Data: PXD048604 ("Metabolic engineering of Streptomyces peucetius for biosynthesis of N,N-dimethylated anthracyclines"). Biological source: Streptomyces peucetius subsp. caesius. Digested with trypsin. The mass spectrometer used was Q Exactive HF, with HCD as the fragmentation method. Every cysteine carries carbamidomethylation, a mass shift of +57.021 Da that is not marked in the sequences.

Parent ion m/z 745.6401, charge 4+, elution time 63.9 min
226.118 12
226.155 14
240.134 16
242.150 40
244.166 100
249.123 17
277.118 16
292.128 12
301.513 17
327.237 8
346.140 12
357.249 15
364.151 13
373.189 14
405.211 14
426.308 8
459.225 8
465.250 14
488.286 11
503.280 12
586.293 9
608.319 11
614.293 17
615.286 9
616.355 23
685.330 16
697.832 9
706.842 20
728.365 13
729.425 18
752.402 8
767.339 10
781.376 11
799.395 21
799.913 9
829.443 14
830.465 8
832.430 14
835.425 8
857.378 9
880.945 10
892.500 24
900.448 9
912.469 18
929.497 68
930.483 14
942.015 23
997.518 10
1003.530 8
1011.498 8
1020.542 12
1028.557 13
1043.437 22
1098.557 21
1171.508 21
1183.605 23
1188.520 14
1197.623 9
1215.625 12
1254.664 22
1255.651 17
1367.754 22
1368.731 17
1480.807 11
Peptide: TVFESIHAGDADQKLLAYQYLQMLPK
Probability: 0.90
Alternative assignments: -
Modified residues: none
Calculated monoisotopic mass: 2978.5212 Da
Mass error: +3.4 ppm
Matched intensity: 35%
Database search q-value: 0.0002
Protein: SPFH/Band 7/PHB domain protein (OGH68_07795, A0ABY6I319)
Species: Streptomyces peucetius
Assignments:
ion	m/z
y2+	244.166
y3+	357.249
y4+	488.286
y5+	616.355
y6+	729.425
y7+	892.500
y8+	1020.542
y9+	1183.605
y10+	1254.664
y11+	1367.754
y12+	1480.807
y2-H2O+	226.155
y8-NH3+	1003.530
b4-H2O+	459.225
internal FES-H2O	346.140
internal FES	364.151
internal LQM	373.189
internal QYL	405.211
internal KLLA	426.308